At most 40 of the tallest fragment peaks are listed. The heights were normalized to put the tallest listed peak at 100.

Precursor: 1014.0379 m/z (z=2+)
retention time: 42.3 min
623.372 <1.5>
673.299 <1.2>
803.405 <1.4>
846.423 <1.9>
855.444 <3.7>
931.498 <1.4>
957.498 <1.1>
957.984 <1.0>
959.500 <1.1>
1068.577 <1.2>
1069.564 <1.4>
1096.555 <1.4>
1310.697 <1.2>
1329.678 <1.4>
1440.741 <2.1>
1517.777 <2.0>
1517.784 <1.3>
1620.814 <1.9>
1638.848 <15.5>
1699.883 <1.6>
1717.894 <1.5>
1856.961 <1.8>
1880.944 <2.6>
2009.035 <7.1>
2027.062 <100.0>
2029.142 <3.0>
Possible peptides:
- IGFAPTMGALHNGHLSLYK (firm)
Modified residues: none | Precursor error: +7.6 ppm | Intensity explained: 88% | Bond coverage: 12 of 18 | Species: Chryseobacterium nematophagum
Annotation:
623.37 y5
931.50 y8 +NGH
1068.58 y9 +H
1440.74 y13
1638.85 y15 +PT
855.44 y16(2+) +A
1856.96 y17 +F
957.50 y18(2+) +G
846.42 b9
959.50 b10 +L
1096.56 b11 +H
1517.78 b15
1717.89 b17 +SL
1880.94 b18 +Y
1620.81 y15-H2O
1699.88 b17-H2O
2027.06 prec

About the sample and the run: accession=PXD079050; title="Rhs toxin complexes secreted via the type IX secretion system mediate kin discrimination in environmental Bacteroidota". The sample was sourced from Chryseobacterium nematophagum. Conditions of this sample: material: culture supernatant (secreted proteins); time: overnight culture; extract: TCA precipitation. The peptides result from digestion with trypsin. Source instrument: timsTOF HT.